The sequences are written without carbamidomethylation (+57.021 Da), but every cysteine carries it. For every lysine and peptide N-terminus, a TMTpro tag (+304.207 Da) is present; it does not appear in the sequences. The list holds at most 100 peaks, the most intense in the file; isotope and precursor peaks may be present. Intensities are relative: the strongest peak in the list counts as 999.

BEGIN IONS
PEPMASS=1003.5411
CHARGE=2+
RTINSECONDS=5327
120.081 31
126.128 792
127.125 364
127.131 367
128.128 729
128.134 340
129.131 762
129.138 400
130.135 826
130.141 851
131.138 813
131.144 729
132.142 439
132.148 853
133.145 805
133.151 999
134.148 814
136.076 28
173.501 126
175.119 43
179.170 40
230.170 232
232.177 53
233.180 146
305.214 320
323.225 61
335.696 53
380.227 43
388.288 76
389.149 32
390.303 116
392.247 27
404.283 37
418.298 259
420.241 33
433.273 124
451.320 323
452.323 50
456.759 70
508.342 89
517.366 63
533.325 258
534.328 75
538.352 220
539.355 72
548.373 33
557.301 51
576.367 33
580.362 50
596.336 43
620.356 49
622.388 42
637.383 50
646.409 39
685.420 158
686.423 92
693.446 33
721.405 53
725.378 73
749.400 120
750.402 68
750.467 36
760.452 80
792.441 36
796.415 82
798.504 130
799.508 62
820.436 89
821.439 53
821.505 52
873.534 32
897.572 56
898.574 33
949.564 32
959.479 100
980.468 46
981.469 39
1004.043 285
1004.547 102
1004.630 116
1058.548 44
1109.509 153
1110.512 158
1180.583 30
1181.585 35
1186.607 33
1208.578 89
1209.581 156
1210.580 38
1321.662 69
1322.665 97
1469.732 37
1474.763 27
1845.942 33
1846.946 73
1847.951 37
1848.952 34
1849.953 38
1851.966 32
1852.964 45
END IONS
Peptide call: LDSEACEVLFSK (prob. 0.99)
Precursor error: -0.5 ppm
Explained intensity: 81%
Cleavages seen: 11 of 11
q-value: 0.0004
Residues the ladder does not order: none
Peak assignments:
Imm-F	120.081
reporter	126.128
reporter	127.125
reporter	127.131
reporter	128.128
reporter	128.134
reporter	129.131
reporter	129.138
reporter	130.135
reporter	130.141
reporter	131.138
reporter	131.144
reporter	132.142
reporter	132.148
reporter	133.145
reporter	133.151
reporter	134.148
cleaved tag	305.214
internal CEV	389.149
a1	390.303
b1	418.298
y1	451.320
y1 isotope	452.323
b2	533.325
b2 isotope	534.328
y2	538.352
y2 isotope	539.355
b3	620.356
y3	685.420
y3 isotope	686.423
a4	721.405
b4	749.400
b4 isotope	750.402
a5	792.441
y4	798.504
y4 isotope	799.508
b5	820.436
b5 isotope	821.439
y5	897.572
y5 isotope	898.574
b6	980.468
b6 isotope	981.469
b7	1109.509
b7 isotope	1110.512
a8	1180.583
a8 isotope	1181.585
b8	1208.578
b9	1321.662
b9 isotope	1322.665
Likely also present: QYEAYVQALEGK (2+, m/z 1004.06): y2 508.342, b2 596.336, y3 637.383, b3 725.378, y4 750.467, b4 796.415, y5 821.505, y6 949.564, b5 959.479, b6 1058.548, b7 1186.607

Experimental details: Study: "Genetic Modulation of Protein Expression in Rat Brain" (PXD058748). Organism of origin: Rattus norvegicus. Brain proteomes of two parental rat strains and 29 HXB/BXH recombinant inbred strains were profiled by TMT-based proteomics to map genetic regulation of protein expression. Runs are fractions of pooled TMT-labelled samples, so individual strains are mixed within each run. Recorded for this sample: material: whole brain. Protease: trypsin. For these measurements the instrument was Orbitrap Fusion and fragmentation was done by HCD.